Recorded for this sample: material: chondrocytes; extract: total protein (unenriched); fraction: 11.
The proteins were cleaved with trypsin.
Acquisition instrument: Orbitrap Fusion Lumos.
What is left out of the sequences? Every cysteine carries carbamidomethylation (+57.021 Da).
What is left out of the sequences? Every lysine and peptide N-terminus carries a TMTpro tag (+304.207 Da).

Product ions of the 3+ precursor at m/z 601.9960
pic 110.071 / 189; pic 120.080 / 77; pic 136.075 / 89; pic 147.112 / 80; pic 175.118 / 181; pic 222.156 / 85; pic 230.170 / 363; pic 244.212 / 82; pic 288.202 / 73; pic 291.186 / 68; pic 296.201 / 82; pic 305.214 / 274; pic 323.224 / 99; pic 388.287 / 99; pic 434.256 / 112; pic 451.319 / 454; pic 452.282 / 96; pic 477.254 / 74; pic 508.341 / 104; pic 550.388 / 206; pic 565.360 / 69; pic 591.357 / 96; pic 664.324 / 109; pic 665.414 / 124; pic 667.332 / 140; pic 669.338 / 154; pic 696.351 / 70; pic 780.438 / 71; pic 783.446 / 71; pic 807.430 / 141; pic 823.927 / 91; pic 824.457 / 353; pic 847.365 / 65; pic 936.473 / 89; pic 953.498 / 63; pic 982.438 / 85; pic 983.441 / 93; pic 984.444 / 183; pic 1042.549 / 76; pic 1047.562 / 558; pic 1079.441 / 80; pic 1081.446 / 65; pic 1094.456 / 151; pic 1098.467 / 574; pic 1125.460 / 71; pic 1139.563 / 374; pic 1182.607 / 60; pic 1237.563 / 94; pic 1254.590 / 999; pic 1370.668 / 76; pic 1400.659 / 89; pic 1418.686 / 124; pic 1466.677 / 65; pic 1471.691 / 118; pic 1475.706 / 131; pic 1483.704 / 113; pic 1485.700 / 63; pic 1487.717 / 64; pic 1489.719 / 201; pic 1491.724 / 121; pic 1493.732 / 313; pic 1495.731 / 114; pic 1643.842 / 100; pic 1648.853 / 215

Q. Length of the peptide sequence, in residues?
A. Its length is 10 residues.

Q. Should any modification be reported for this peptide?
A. No, none.

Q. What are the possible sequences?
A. FRTDEADDVK (confidence 99%)

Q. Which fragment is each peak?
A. 451.32 -> y1 | 550.39 -> y2 | 665.41 -> y3 | 780.44 -> y4 | 452.28 -> b1 | 824.46 -> b4 | 953.50 -> b5 | 477.25 -> b5 2+ | 1139.56 -> b7 | 1254.59 -> b8 | 591.36 -> b2-NH3 | 807.43 -> b4-NH3 | 936.47 -> b5-NH3 | 1237.56 -> b8-NH3 | 120.08 -> imm F | 305.21 -> whole tag

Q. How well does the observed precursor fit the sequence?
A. +0.1 ppm, based on a calculated m/z of 601.9959.

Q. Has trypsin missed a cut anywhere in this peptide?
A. 1 left uncut: after R2.

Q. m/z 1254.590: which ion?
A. The ion b8 gives the peak at m/z 1254.590; it corresponds to the first 8 residues (FRTDEADD), charge 1+.